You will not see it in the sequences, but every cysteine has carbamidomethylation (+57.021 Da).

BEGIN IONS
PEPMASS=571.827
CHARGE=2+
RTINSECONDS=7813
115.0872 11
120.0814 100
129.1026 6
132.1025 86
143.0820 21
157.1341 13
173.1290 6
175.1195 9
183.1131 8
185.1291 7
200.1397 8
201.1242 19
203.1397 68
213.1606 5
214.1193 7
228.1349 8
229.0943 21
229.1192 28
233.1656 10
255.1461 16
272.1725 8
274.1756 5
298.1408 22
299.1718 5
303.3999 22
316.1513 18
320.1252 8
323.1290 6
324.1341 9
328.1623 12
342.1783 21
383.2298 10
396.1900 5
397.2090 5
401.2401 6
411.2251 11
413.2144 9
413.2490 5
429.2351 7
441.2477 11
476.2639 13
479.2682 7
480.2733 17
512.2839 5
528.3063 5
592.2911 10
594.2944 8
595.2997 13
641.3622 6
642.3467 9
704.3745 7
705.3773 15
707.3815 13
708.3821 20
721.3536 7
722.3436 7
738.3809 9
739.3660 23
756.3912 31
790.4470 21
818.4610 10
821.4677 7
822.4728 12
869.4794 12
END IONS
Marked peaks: 132.1025 [y1 +L], 203.1397 [y2 +A], 274.1756 [y3 +A], 229.1192 [b2 +LD], 316.1513 [b3 +S], 429.2351 [b4 +I], 528.3063 [b5 +V], 642.3467 [b6 +N], 756.3912 [b7 +N], 869.4794 [b8 +I], 185.1291 [y2-H2O], 298.1408 [b3-H2O], 411.2251 [b4-H2O], 738.3809 [b7-H2O], 739.3660 [b7-NH3], 201.1242 [a2], 401.2401 [a4], 299.1718 [internal NIA], 328.1623 [internal VNN], 342.1783 [internal NNI], 413.2144 [internal NNIA], 441.2477 [internal IVNN]
Candidate peptides:
1. LDSIVNNIAAL - very high
Chemical formula: C50H87N13O17
Calculated monoisotopic mass: 1141.6343 Da
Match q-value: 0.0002
Precursor neutral mass: 1141.639 Da
Residues whose order the peaks leave open: L1-D2

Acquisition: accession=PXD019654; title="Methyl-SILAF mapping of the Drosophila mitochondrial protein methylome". This sample is of Drosophila melanogaster origin. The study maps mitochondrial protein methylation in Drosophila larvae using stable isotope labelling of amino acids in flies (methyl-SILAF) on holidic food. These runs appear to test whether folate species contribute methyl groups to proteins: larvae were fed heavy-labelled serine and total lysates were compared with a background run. Digestion enzyme: trypsin. Note that fragmentation was by HCD.